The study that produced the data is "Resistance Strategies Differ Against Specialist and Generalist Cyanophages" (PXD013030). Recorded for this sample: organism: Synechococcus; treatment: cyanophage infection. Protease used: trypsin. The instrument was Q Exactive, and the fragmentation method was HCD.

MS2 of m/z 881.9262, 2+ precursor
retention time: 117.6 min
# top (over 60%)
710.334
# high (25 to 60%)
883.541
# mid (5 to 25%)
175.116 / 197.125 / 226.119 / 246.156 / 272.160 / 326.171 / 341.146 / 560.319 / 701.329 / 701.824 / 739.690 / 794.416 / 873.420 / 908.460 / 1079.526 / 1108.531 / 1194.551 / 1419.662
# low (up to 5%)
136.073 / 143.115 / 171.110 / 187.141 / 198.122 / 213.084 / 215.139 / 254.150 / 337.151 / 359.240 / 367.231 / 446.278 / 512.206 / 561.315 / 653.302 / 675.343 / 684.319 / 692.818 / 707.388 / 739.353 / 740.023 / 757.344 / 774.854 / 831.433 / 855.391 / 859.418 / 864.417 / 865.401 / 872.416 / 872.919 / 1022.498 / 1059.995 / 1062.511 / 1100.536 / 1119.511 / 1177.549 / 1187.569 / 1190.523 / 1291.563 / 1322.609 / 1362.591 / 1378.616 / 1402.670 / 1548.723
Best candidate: LTEPQDGNNSFNSLAR
ID confidence: high, 99%
Elemental formula: C73H115N23O28 | Theoretical neutral mass: 1761.8282 Da | Mass error: +5.5 ppm | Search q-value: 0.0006 | Precursor neutral mass: 1761.838 Da | Order not shown by the fragments: L1-T2
Annotated peaks:
y13++ 710.334
y13 1419.662
y11 1194.551
y13-NH3++ 701.824
y10 1079.526
b2-H2O 197.125
y2 246.156
internal PQ 226.119
internal PQD 341.146
b3-H2O 326.171
y1 175.116
y7 794.416
y8 908.460
internal SLA 272.160
y5 560.319
y13-H2O++ 701.329
y4 446.278
y6 707.388
b2 215.139
p-H2O++ 872.919
y14++ 774.854
y9 1022.498
a2 187.141
y12 1322.609
internal SLA-H2O 254.150
y3 359.240
b6 684.319
b8 855.391
y12-NH3++ 653.302